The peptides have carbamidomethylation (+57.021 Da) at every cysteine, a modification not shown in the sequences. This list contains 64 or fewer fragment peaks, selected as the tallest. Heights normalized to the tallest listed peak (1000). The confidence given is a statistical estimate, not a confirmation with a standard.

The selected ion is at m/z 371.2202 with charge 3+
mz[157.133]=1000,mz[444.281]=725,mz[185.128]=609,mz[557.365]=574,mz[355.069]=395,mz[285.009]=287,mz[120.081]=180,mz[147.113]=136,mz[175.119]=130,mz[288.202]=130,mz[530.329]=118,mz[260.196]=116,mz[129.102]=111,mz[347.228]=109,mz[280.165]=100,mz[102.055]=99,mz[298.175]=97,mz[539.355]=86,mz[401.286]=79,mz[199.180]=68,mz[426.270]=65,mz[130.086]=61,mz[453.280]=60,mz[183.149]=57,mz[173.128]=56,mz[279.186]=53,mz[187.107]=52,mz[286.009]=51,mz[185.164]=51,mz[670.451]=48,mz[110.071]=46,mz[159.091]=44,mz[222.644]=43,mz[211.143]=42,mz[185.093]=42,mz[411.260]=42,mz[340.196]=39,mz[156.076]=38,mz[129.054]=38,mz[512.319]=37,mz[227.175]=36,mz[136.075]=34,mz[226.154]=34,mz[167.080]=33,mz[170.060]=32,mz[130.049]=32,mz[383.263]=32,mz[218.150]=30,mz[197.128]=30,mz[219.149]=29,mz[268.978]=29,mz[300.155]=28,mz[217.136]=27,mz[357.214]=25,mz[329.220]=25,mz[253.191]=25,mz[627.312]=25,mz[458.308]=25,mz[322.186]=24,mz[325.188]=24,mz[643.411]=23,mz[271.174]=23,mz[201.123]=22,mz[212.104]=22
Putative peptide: KPNLEEILR (high, 90%)
Modifications: none
Calculated monoisotopic mass: 1110.6397 Da
Precursor error: -0.8 ppm
Intensity explained: 11%
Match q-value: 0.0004
Order taken from the database: K1-P2
Peaks accounted for: y1 175.119, y2 288.202, y4 530.329, imm E 102.055, y3 401.286, b4 453.280, b3 340.196, y4-H2O 512.319, b2 226.154, b3-H2O 322.186, y2-NH3 271.174

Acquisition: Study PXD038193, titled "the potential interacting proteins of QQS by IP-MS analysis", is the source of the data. The material is from Arabidopsis thaliana. Conditions of this sample: material: anthers; time: flower stage 12-15; genotype: wild type; extract: anti-FLAG immunoprecipitation. Enzyme: trypsin. Precursors were fragmented using HCD; instrument: LTQ.